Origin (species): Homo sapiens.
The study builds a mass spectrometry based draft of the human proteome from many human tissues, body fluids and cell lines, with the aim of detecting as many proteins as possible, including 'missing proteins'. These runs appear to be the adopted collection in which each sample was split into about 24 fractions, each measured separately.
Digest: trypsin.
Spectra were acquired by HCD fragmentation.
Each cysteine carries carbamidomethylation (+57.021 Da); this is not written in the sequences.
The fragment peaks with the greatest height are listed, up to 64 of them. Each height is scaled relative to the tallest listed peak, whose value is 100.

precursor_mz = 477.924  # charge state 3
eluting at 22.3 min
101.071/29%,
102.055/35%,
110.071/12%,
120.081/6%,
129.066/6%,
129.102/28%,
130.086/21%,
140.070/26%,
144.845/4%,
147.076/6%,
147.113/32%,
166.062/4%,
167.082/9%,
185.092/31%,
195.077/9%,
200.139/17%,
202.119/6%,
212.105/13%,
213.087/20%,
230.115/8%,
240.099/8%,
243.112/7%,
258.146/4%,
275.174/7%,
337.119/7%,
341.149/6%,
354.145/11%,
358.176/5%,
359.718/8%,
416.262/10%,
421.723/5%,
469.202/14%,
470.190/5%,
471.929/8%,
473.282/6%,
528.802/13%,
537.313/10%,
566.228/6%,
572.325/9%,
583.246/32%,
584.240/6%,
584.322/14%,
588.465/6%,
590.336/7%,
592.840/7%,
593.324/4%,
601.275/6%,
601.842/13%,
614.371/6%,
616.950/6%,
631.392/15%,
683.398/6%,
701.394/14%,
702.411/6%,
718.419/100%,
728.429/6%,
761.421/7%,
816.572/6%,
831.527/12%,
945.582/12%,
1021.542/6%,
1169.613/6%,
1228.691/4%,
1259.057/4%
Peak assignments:
147.11  y1
275.17  y2
631.39  y5
718.42  y6
359.72  y6++
416.26  y7++
473.28  y8++
537.31  y9++
601.84  y10++
230.12  b2
129.10  y1-H2O
130.09  y1-NH3
258.15  y2-NH3
614.37  y5-NH3
701.39  y6-NH3
528.80  y9-NH3++
593.32  y10-NH3++
212.11  b2-H2O
213.09  b2-NH3
341.15  b3-H2O
469.20  b4-H2O
470.19  b4-NH3
583.25  b5-H2O
584.24  b5-NH3
101.07  a1
202.12  a2
471.93  precursor-H2O+++
243.11  QN internal
102.06  imm(E)
Peptide call: QTEQNISSRIQK (confident, 99%)
Modified residues: none
Molecular formula: C58H102N20O22
Protein match: E3 ubiquitin-protein ligase LRSAM1 (LRSAM1, Q6UWE0)
Residues: 330-341